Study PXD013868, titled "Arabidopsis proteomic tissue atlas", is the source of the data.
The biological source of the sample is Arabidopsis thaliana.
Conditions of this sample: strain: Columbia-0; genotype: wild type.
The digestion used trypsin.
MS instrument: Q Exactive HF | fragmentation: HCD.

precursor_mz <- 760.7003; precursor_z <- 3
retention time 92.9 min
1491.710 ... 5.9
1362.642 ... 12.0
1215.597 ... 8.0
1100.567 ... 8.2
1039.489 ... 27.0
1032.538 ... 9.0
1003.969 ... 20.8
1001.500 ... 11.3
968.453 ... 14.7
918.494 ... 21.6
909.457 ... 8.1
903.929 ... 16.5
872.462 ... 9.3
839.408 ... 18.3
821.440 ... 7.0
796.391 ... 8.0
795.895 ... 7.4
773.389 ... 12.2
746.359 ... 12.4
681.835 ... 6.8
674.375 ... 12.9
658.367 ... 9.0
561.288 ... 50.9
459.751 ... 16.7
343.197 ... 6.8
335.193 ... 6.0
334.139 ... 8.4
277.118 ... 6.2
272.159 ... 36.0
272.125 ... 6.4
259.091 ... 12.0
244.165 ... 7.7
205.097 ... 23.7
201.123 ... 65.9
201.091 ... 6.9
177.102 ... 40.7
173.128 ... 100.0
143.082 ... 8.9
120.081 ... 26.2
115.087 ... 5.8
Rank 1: GFEEFEVSHSVNPFLPETSK (prob. 0.90)
Modified residues: none | Formula: C104H150N24O34 | Calculated mass: 2279.0746 Da | Explained intensity: 33% | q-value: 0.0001 | Neutral mass: 2279.079 Da
Interpreted peaks: 561.288: y(5), 177.102: a(2), 120.081: Imm-F, 205.097: b(2), 918.494: y(8), 459.751: y(8)^2, 674.375: y(6), 1032.538: y(9), 334.139: b(3), 909.457: y(16)^2, 821.440: y(7), 335.193: y(3)
Likely co-fragmented peptide: SLAAEESVEFDVEVDNSGRPK, charge 3, m/z 760.03; its peaks: 201.123: b(2), 244.165: y(2), 272.159: b(3), 343.197: b(4), 658.367: y(6), 773.389: y(7), 872.462: y(8), 1001.500: y(9), 1100.567: y(10), 1215.597: y(11), 1491.710: y(13)